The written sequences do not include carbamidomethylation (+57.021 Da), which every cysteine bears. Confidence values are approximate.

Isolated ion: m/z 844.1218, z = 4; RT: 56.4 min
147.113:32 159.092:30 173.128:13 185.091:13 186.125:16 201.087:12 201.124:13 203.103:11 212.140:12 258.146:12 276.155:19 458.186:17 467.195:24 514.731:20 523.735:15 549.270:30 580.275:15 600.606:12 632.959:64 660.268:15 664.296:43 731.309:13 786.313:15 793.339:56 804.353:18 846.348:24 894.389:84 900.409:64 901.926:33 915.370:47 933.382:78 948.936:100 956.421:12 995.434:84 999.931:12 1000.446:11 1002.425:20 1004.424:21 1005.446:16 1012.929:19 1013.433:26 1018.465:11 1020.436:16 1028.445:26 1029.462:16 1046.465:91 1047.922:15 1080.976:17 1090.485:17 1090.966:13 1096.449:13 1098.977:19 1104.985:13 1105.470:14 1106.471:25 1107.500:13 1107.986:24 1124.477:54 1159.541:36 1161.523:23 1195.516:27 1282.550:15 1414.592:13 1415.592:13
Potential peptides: {"[Delta:H(2)C(2)]-TKCDEWSIISEGKIECESAETTEDCIEK": 0.65}
Peak labels:
- y1, 147.113
- immonium W, 159.092
- internal-SI-CO, 173.128
- internal-TT-H2O, 185.091
- internal-GK, 186.125
- internal-AE, 201.087
- internal-SI, 201.124
- internal-TT, 203.103
- y2-H2O, 258.146
- y2, 276.155
- b7-H2O^2+, 458.186
- b7^2+, 467.195
- b8-H2O^2+, 514.731
- b8^2+, 523.735
- y4, 549.270
- b9^2+, 580.275
- b5, 660.268
- y5, 664.296
- y13^2+, 786.313
- y6, 793.339
- b6, 846.348
- y7, 894.389
- b15^2+, 901.926
- b7-H2O, 915.370
- b7, 933.382
- y8, 995.434
- y17^2+, 999.931
- a8, 1018.465
- b8-H2O, 1028.445
- b8, 1046.465
- b18-H2O^2+, 1080.976
- y19-H2O^2+, 1098.977
- y9-H2O, 1106.471
- y19^2+, 1107.986
- y9, 1124.477
- b9, 1159.541
- y10, 1195.516
- y11, 1282.550

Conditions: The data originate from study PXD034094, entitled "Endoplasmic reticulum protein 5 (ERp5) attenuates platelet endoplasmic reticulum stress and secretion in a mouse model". Sample origin: Mus musculus. The sample: genotype: wild type; material: platelet releasate; treatment: thrombin 0.5 U/ml; time: 5 min; sex: male. Protease used: trypsin. Recorded with HCD fragmentation (instrument: Q Exactive HF).